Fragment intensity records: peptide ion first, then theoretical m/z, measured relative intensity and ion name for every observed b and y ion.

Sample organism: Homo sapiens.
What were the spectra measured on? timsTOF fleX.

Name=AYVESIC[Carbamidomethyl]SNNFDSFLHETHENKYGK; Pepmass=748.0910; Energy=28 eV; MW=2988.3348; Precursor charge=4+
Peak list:
mass 235.108, RelativeIntensity 1000, ion b2
mass 463.219, RelativeIntensity 809, ion b4
mass 852.902, RelativeIntensity 734, ion y14^2
mass 488.746, RelativeIntensity 593, ion y8^2
mass 550.251, RelativeIntensity 519, ion b5
mass 983.458, RelativeIntensity 432, ion y16^2
mass 1083.996, RelativeIntensity 414, ion y18^2
mass 1264.069, RelativeIntensity 315, ion y21^2
mass 1164.011, RelativeIntensity 284, ion y19^2
mass 926.437, RelativeIntensity 222, ion y15^2
mass 663.335, RelativeIntensity 130, ion b6
mass 334.176, RelativeIntensity 62, ion b3

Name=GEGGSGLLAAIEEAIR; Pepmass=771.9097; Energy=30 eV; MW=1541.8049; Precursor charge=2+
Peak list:
mass 801.446, RelativeIntensity 1000, ion y7
mass 872.484, RelativeIntensity 707, ion y8
mass 617.325, RelativeIntensity 700, ion y5
mass 301.114, RelativeIntensity 557, ion b4
mass 671.336, RelativeIntensity 529, ion b8
mass 730.409, RelativeIntensity 507, ion y6
mass 558.252, RelativeIntensity 479, ion b7
mass 926.494, RelativeIntensity 450, ion b11
mass 742.373, RelativeIntensity 414, ion b9
mass 1255.616, RelativeIntensity 414, ion b14
mass 445.168, RelativeIntensity 386, ion b6
mass 985.568, RelativeIntensity 386, ion y9
mass 813.410, RelativeIntensity 307, ion b10
mass 1155.673, RelativeIntensity 286, ion y11
mass 1242.705, RelativeIntensity 200, ion y12

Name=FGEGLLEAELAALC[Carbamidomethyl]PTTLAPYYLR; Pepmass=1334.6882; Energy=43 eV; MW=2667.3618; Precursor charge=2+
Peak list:
mass 288.203, RelativeIntensity 1000, ion y2
mass 1354.682, RelativeIntensity 938, ion y11
mass 1059.536, RelativeIntensity 802, ion b10
mass 1130.573, RelativeIntensity 679, ion b11
mass 617.329, RelativeIntensity 654, ion b6
mass 1314.694, RelativeIntensity 605, ion b13
mass 711.382, RelativeIntensity 556, ion y5
mass 1201.610, RelativeIntensity 444, ion b12
mass 946.452, RelativeIntensity 333, ion b9
mass 746.372, RelativeIntensity 247, ion b7
mass 1194.652, RelativeIntensity 111, ion y10

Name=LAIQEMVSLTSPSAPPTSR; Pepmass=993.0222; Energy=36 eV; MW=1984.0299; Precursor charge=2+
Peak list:
mass 812.426, RelativeIntensity 1000, ion y8
mass 899.458, RelativeIntensity 740, ion y9
mass 985.539, RelativeIntensity 685, ion b9
mass 557.304, RelativeIntensity 658, ion y5
mass 1430.731, RelativeIntensity 575, ion y14

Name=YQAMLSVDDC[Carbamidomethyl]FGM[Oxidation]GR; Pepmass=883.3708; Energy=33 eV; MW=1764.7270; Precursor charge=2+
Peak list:
mass 973.350, RelativeIntensity 1000, ion y8
mass 1403.575, RelativeIntensity 839, ion y12
mass 363.166, RelativeIntensity 777, ion b3
mass 1272.535, RelativeIntensity 688, ion y11
mass 793.391, RelativeIntensity 643, ion b7
mass 1474.612, RelativeIntensity 634, ion y13
mass 607.291, RelativeIntensity 571, ion b5
mass 494.207, RelativeIntensity 491, ion b4
mass 292.129, RelativeIntensity 464, ion b2
mass 1159.451, RelativeIntensity 464, ion y10
mass 1023.445, RelativeIntensity 348, ion b9
mass 694.323, RelativeIntensity 339, ion b6
mass 436.197, RelativeIntensity 330, ion y4
mass 908.418, RelativeIntensity 196, ion b8
mass 1072.419, RelativeIntensity 196, ion y9
mass 858.323, RelativeIntensity 98, ion y7

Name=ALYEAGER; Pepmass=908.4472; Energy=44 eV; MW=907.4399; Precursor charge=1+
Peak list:
mass 432.220, RelativeIntensity 1000, ion y4
mass 477.234, RelativeIntensity 973, ion b4
mass 734.336, RelativeIntensity 891, ion b7
mass 361.183, RelativeIntensity 822, ion y3
mass 548.271, RelativeIntensity 630, ion b5
mass 724.326, RelativeIntensity 493, ion y6